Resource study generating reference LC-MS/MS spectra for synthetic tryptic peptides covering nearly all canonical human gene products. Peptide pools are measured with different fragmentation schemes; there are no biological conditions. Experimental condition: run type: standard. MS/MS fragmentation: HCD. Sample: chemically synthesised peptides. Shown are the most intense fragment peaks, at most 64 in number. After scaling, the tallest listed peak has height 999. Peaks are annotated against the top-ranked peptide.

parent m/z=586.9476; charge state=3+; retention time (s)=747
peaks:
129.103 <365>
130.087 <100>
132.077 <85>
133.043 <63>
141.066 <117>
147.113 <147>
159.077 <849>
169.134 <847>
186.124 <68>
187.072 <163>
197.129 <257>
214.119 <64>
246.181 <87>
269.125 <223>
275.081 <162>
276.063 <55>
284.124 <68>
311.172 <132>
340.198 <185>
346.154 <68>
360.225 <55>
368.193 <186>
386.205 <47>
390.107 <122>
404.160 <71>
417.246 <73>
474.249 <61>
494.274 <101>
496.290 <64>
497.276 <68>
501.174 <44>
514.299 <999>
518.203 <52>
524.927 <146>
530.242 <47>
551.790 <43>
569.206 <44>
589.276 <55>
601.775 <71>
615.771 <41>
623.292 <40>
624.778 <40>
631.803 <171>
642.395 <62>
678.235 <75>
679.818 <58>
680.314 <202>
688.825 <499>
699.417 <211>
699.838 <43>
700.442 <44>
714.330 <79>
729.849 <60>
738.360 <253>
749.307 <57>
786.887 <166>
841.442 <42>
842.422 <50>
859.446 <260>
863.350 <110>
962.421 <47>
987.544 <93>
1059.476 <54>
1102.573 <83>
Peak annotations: 147.113 is y1; 246.181 is y2; 360.225 is y3; 417.246 is y4; 514.299 is y5; 642.395 is y6; 699.417 is y7; 859.446 is y8; 987.544 is y9; 494.274 is y9^2+; 1102.573 is y10; 551.790 is y10^2+; 631.803 is y11^2+; 688.825 is y12^2+; 738.360 is y13^2+; 786.887 is y14^2+; 524.927 is y14^3+; 187.072 is b2; 284.124 is b3; 129.103 is y1-H2O; 130.087 is y1-NH3; 497.276 is y5-NH3; 842.422 is y8-NH3; 623.292 is y11-NH3^2+; 679.818 is y12-H2O^2+; 680.314 is y12-NH3^2+; 729.849 is y13-NH3^2+; 159.077 is a2; 169.134 is int. PV-CO; 186.124 is int. GK; 197.129 is int. PV; 214.119 is int. VN; 269.125 is int. PGN; 275.081 is int. NC[Carbamidomethyl]; 311.172 is int. PVN; 340.198 is int. GKPG; 346.154 is int. KC[Carbamidomethyl]G; 368.193 is int. PGNV; 390.107 is int. NC[Carbamidomethyl]D; 404.160 is int. C[Carbamidomethyl]DK; 474.249 is int. KC[Carbamidomethyl]GK; 518.203 is int. NC[Carbamidomethyl]DK; 714.330 is int. PVNC[Carbamidomethyl]DK; 133.043 is Imm-C(cam)
Ranking:
  DAPVNC[Carbamidomethyl]DKC[Carbamidomethyl]GKPGNVK (99%)
Modified residues: carbamidomethylation on C6 and carbamidomethylation on C9
Molecular formula: C71H119N23O25S2
Calculated mass: 1757.8189 Da
Error: +1.2 ppm
Explained intensity: 87%
Backbone bonds with an ion: 14 of 15
Neutral mass: 1757.821 Da
Residues whose order the peaks leave open: D1-A2